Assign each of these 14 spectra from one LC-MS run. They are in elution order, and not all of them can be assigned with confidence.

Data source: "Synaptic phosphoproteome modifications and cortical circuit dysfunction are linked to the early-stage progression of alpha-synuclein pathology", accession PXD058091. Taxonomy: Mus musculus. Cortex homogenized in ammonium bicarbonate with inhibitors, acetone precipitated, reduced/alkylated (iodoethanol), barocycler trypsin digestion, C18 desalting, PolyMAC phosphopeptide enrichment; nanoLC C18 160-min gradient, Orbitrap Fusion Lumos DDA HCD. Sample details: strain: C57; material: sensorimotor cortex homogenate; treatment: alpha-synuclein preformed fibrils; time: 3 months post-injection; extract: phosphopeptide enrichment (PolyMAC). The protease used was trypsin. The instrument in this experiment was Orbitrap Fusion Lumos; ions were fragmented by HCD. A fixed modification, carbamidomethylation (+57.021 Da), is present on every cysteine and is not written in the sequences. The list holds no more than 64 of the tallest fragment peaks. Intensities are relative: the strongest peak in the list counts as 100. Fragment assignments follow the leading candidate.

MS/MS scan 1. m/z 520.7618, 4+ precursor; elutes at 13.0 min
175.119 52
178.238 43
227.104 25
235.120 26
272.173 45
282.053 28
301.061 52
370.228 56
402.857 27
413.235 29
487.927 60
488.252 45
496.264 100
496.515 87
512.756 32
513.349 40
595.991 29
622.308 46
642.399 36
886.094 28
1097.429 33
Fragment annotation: y1 +R at 175.119, y2 +P at 272.173, y4 +LK at 513.349, y5 +E at 642.399, y6^2 +P at 370.228, b12-H3PO4^2 at 622.308, prec-H3PO4^4 at 496.264, int. PE at 227.104, prec-H3PO4^4+i at 496.515
Shortlist:
1) LRQQSSSSKGDS[Phospho]PELKPR | 0.45
2) LRQQSSSS[Phospho]KGDSPELKPR | 0.15
3) LRQQSS[Phospho]SSKGDSPELKPR | 0.10
4) LRQQSSS[Phospho]SKGDSPELKPR | 0.10
Too few site-determining ions to place the modification firmly.
Precursor neutral mass: 2079.018 Da

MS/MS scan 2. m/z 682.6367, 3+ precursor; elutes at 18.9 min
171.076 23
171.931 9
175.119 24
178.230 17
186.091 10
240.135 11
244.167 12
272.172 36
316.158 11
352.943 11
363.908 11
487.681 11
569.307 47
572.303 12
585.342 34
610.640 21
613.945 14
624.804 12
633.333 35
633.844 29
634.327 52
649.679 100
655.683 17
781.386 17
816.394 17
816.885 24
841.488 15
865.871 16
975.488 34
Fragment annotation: y1 +R at 175.119, y2 +P at 272.172, y5 +APE at 569.307, y7 +PD at 781.386, y9 +PP at 975.488, y16-H3PO4^2 at 816.394, b2-H2O at 171.076
Shortlist:
1) STQSGSERAS[Phospho]PPPDAPEPR | 0.60
2) STQS[Phospho]GSERASPPPDAPEPR | 0.15
3) STQSGS[Phospho]ERASPPPDAPEPR | 0.10
Too few site-determining ions to place the modification firmly.
Precursor neutral mass: 2044.888 Da

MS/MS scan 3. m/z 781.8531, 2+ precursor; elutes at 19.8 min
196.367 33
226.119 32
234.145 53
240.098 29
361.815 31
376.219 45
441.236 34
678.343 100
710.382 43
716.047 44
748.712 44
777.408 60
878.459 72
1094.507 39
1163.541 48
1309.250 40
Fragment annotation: y2 +SK at 234.145, y4 +AA at 376.219, y7 +NST at 678.343, y8 +V at 777.408, y9 +T at 878.459
Shortlist:
1) LSTSS[Phospho]ETVNSTAASK | 0.40
2) LSTS[Phospho]SETVNSTAASK | 0.40
3) LS[Phospho]TSSETVNSTAASK | 0.05
Too few site-determining ions to place the modification firmly.
Precursor neutral mass: 1561.692 Da

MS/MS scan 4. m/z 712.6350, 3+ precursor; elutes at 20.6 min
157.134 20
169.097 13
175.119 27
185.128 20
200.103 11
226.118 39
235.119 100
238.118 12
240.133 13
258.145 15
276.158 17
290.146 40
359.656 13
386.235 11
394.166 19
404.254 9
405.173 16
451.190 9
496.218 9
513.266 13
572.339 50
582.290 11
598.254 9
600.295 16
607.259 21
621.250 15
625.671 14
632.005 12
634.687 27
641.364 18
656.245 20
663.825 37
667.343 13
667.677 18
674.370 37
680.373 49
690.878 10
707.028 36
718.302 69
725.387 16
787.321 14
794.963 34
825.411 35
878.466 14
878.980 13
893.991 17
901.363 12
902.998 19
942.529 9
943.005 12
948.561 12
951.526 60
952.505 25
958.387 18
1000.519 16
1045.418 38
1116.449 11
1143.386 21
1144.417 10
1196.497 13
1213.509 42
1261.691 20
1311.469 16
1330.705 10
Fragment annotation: y1 +R at 175.119, y2 +D at 290.146, y3 +D at 405.173, y5 +SE at 621.250, y6 +P at 718.302, y6^2 at 359.656, y10 at 1143.386, y12 +PA at 1311.469, y12^2 at 656.245, b2 +LA at 185.128, b6 at 513.266, b7 +S at 600.295, b9 +PQ at 825.411, y7-H3PO4 at 787.321, y7-H3PO4^2 at 394.166, y8-H3PO4 at 901.363, y8-H3PO4^2 at 451.190, y9-H3PO4 at 958.387, y10-H3PO4 at 1045.418, y11-H3PO4 at 1116.449, y12-H3PO4 at 1213.509, y12-H3PO4^2 at 607.259, b7-H2O at 582.290, a2 at 157.134, int. AAG at 200.103
Shortlist:
1) LAAGAESPQPASGNS[Phospho]PSEDDR | 0.99
Precursor neutral mass: 2134.883 Da; Stretches of unproven order: L1-A2, A3-E6, P8-Q9, P10-A11, S12-S15, S17-E18

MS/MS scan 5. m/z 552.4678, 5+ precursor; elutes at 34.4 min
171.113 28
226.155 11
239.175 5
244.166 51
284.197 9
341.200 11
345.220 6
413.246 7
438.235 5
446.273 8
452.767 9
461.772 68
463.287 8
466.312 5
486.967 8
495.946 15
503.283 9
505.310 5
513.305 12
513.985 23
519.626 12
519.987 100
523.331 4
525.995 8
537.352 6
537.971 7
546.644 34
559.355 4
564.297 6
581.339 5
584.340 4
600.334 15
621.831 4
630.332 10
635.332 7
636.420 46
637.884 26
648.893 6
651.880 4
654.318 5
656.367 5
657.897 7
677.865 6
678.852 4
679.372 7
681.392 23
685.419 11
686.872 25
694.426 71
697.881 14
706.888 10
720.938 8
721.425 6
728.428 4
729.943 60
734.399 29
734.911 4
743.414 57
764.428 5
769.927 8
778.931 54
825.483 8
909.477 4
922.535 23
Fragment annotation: y2 +PK at 244.166, y5 +PDK at 584.340, y6 +P at 681.392, y6^2 at 341.200, y8 +PM at 909.477, y2-H2O at 226.155
Shortlist:
1) SGAILHSS[Phospho]PESTSHQLHPMPPDKPK | 0.35
2) S[Phospho]GAILHSSPESTSHQLHPMPPDKPK | 0.10
3) SGAILHS[Phospho]SPESTSHQLHPMPPDKPK | 0.10
Too few site-determining ions to place the modification firmly.
Precursor neutral mass: 2757.303 Da

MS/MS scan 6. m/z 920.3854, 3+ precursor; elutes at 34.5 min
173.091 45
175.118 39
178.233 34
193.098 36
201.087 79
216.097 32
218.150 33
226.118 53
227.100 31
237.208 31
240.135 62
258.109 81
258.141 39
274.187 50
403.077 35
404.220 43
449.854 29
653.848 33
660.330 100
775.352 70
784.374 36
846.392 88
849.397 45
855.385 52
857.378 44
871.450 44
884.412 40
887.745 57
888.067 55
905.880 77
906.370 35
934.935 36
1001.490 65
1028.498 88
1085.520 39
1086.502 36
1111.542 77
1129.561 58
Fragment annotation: y1 +R at 175.118, y2 +V at 274.187, y5 +QEE at 660.330, y6 +D at 775.352, y7 +A at 846.392, b2 +AE at 201.087, b3 +G at 258.109, y9-H3PO4 at 1028.498, a2 at 173.091
Shortlist:
1) AEGYEKTDDVS[Phospho]EKTS[Phospho]LADQEEVR | 0.45
2) AEGYEKT[Phospho]DDVSEKTS[Phospho]LADQEEVR | 0.30
3) AEGY[Phospho]EKTDDVSEKTS[Phospho]LADQEEVR | 0.05
Too few site-determining ions to place the modification firmly.
Precursor neutral mass: 2758.134 Da

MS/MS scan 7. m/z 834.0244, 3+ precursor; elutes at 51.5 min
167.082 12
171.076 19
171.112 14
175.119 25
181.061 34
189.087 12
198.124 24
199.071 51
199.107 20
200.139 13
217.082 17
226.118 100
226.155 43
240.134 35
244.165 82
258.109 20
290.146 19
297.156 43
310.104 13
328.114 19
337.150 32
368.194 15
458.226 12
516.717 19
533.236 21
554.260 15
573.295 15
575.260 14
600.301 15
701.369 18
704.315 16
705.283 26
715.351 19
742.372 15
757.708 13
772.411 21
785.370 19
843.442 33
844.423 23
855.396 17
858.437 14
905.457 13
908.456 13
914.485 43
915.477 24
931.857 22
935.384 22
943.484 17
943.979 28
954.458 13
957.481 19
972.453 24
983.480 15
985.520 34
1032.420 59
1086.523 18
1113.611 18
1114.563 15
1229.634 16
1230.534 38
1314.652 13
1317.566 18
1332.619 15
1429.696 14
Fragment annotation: y1 +R at 175.119, y2 +D at 290.146, y4 +QD at 533.236, y6 +GD at 705.283, y8 +TE at 935.384, y9 +P at 1032.420, y9^2 at 516.717, y11 +PT at 1230.534, y12 +S at 1317.566, b2-NH3 at 199.071, b9-H3PO4 at 972.453
Shortlist:
1) QSYGES[Phospho]PQLLSPTPTEGDQDDR | 0.75
2) QS[Phospho]YGESPQLLSPTPTEGDQDDR | 0.05
3) QSYGESPQLLS[Phospho]PTPTEGDQDDR | 0.05
Too few site-determining ions to place the modification firmly.
Precursor neutral mass: 2499.051 Da

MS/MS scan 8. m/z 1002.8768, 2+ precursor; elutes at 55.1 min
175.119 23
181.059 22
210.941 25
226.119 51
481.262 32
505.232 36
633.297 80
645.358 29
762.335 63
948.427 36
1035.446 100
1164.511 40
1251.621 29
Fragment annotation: y1 +R at 175.119, y5 at 505.232, y7 +GA at 633.297, y8 +E at 762.335, y9 +W at 948.427, y10 +S at 1035.446, y11 +E at 1164.511
Shortlist:
1) NSNS[Phospho]DGWESWEGASGEGR | 0.55
2) NS[Phospho]NSDGWESWEGASGEGR | 0.35
Too few site-determining ions to place the modification firmly.
Precursor neutral mass: 2003.739 Da

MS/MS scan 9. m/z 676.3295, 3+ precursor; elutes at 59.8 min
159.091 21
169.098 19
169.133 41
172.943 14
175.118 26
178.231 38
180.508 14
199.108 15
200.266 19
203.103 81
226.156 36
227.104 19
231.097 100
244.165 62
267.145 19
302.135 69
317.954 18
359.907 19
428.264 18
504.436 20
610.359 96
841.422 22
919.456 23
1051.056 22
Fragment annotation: y2 +PK at 244.165, y6 at 610.359, b2 +TE at 231.097, b3 +A at 302.135, y2-H2O at 226.156, a2 at 203.103, int. AP at 169.098, int. TP at 199.108
Shortlist:
1) TEAVCLSAPHLAS[Phospho]PPATPK | 0.60
Precursor neutral mass: 2025.967 Da

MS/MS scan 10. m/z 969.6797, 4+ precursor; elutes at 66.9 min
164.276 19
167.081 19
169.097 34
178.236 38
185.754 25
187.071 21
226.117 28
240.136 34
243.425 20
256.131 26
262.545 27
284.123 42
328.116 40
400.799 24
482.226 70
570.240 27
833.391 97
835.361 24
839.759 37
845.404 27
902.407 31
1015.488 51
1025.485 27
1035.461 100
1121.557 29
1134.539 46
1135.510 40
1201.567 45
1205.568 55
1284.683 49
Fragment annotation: y7 at 833.391, b2 +AP at 169.097, b3 +S at 256.131, b5 +PE at 482.226, b10 at 1035.461, b11 +V at 1134.539, b12 +A at 1205.568, y8-H3PO4 at 902.407, y9-H3PO4 at 1015.488, y11-H3PO4 at 1201.567, int. DA at 187.071, int. PDD at 328.116, int. PDDLE at 570.240
Shortlist:
1) APSPEPPTEEVAAETNSTPDDLEAQDALS[Phospho]PETTEEK | 0.90
Precursor neutral mass: 3874.690 Da; Stretches of unproven order: A1-P2, P4-E5, P6-E10, A13-S29, P30-K36

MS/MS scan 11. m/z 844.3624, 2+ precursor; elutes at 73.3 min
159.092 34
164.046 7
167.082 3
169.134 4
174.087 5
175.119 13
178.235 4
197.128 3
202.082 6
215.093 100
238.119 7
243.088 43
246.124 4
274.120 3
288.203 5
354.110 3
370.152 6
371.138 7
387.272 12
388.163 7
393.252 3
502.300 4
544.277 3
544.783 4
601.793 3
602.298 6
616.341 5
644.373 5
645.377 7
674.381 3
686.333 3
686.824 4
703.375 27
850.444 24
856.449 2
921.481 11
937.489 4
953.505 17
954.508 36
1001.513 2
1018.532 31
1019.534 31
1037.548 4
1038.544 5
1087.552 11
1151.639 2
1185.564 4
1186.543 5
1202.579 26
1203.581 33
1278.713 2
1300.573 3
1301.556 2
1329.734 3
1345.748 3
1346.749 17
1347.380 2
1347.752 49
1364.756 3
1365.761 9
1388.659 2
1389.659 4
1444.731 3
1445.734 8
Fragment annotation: y1 +R at 175.119, y2 +I at 288.203, y3 +V at 387.272, y4 +D at 502.300, y5 +N at 616.341, y6 +S at 703.375, y7 +F at 850.444, y8 +A at 921.481, y9 +P at 1018.532, b2 +NS at 202.082, b3 +W at 388.163, y9-NH3 at 1001.513, y10-H3PO4 at 1087.552, y10-H3PO4^2 at 544.277, y11-H3PO4 at 1202.579, y11-H3PO4^2 at 601.793, y12-H3PO4 at 1388.659, b3-H2O at 370.152, b3-NH3 at 371.138, a2 at 174.087, imm W at 159.092, y9+i at 1019.534, y11-H3PO4+i at 1203.581, y12-H3PO4+i at 1389.659
Shortlist:
1) NSWDS[Phospho]PAFSNDVIR | 0.99
Precursor neutral mass: 1686.710 Da; Stretches of unproven order: N1-S2, D4-S5

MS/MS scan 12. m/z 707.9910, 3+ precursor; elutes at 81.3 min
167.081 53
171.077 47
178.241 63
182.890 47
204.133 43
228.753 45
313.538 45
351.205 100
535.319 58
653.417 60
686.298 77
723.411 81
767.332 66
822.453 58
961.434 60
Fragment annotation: y2 +GK at 204.133, y3 +F at 351.205, y5 +AI at 535.319, y7 +TS at 723.411, y9 +S[Phospho]A at 961.434, b7-H2O at 686.298
Shortlist:
1) ATLSDSEIETNS[Phospho]ATSAIFGK | 0.40
2) ATLSDS[Phospho]EIETNSATSAIFGK | 0.15
3) ATLS[Phospho]DSEIETNSATSAIFGK | 0.15
4) ATLSDSEIET[Phospho]NSATSAIFGK | 0.05
Too few site-determining ions to place the modification firmly.
Precursor neutral mass: 2120.951 Da

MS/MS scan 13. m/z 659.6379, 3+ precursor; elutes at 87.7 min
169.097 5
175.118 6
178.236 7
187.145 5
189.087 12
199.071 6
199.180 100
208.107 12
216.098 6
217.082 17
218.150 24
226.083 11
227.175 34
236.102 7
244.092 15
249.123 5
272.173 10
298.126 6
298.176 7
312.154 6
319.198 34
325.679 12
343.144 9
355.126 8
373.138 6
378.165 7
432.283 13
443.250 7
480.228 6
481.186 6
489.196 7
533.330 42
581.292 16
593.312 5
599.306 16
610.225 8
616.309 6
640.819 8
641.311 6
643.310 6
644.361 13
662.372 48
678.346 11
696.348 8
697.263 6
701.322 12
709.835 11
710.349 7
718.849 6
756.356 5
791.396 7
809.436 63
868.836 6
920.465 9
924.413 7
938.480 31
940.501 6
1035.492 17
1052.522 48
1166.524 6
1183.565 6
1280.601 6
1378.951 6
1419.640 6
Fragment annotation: y2 +AK at 218.150, y3 +T at 319.198, y4 +L at 432.283, y5 +T at 533.330, y6 +E at 662.372, y7 +F at 809.436, y8 +E at 938.480, y9 +N at 1052.522, y10 +M at 1183.565, y11^2 +P at 640.819, b2 +LI at 227.175, b4 +SE at 443.250, y6-H2O at 644.361, y8-H2O at 920.465, y9-NH3 at 1035.492, y13-H3PO4^2 at 718.849, b6-H3PO4 at 599.306, a2 at 199.180, int. SE-CO at 189.087, int. SE-H2O at 199.071, int. NE-CO at 216.098, int. SE at 217.082, int. NE-H2O at 226.083, int. NE at 244.092, int. PMN at 343.144, int. FET at 378.165
Shortlist:
1) LISESS[Phospho]PMNEFETLTAK | 0.70
2) LISES[Phospho]SPMNEFETLTAK | 0.25
Too few site-determining ions to place the modification firmly.
Precursor neutral mass: 1975.892 Da

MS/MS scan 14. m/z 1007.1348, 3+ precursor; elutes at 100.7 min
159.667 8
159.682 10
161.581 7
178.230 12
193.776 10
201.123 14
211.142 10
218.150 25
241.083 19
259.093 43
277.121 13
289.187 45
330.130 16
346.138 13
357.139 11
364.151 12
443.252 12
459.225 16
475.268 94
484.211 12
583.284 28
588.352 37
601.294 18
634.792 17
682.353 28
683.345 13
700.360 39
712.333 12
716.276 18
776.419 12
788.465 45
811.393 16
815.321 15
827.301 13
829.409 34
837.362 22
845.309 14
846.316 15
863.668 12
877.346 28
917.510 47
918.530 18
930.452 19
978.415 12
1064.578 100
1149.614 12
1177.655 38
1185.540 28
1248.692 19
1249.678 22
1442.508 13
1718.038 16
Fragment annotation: y2 +AK at 218.150, y3 +A at 289.187, y4 +W at 475.268, y5 +I at 588.352, y7 +SL at 788.465, y8 +E at 917.510, y9 +F at 1064.578, y10 +I at 1177.655, y11 +A at 1248.692, b7 at 601.294, b8 +V at 700.360, b9 +E at 829.409, b10 +T at 930.452, y2-NH3 at 201.123, b7-H2O at 583.284, b8-H2O at 682.353, b8-NH3 at 683.345, b9-H2O at 811.393, b13-H3PO4 at 1185.540, int. EE-H2O at 241.083, int. EE at 259.093, int. FE at 277.121, int. EEA at 330.130, int. FES-H2O at 346.138, int. FES at 364.151, int. ESLI at 443.252
Shortlist:
1) VGAGSQTVETGS[Phospho]ETEEEAIFESLIWAAK | 0.70
2) VGAGSQTVETGSET[Phospho]EEEAIFESLIWAAK | 0.25
Too few site-determining ions to place the modification firmly.
Precursor neutral mass: 3018.383 Da